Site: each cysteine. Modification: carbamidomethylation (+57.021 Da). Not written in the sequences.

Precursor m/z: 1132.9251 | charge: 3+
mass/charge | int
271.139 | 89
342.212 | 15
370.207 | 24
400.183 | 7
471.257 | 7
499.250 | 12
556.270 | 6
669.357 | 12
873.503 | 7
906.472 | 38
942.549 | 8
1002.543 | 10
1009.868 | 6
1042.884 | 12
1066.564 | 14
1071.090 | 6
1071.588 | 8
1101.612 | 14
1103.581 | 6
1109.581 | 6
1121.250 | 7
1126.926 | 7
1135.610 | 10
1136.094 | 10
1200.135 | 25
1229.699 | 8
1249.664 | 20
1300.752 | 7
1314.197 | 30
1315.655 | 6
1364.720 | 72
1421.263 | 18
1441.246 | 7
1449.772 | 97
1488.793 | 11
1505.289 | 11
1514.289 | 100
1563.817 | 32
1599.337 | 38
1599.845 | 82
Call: AQAVEGLTEVEEEELRAELAKVEEEIITLR
ID confidence: 99%
Chemical formula: C146H246N38O54; Monoisotopic mass: 3395.7672 Da; Mass error: -4.0 ppm; Share of listed intensity explained: 88%; Bonds covered: 16 of 29; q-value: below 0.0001; Stretches of unproven order: A1-Q2, E13-L19, E24-R30
Fragment annotation:
271.14,b3
342.21,a4
370.21,b4
471.26,a5
499.25,b5
556.27,b6
669.36,b7
873.50,y7
1002.54,y8
1042.88,y27^3
1066.56,y28^3
1071.09,y18^2
1071.59,y18^2 M+1
1101.61,y9
1126.93,precursor-H2O^3
1135.61,y19^2
1200.14,y20^2
1229.70,y10
1249.66,y21^2
1300.75,y11
1314.20,y22^2
1364.72,y23^2
1421.26,y24^2
1441.25,y25-NH3^2
1449.77,y25^2
1505.29,y26-H2O^2
1514.29,y26^2
1563.82,y27^2
1599.34,y28^2
1599.85,y28^2 M+1

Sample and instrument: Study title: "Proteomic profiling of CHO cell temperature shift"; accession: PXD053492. Species sampled: Cricetulus griseus. Experimental condition: strain: CHO-K1 (monoclonal antibody producing); material: cells; medium: SFM-II; treatment: temperature shift to 31 °C. The sample was digested using trypsin. Acquisition details: instrument Orbitrap Eclipse, fragmentation HCD.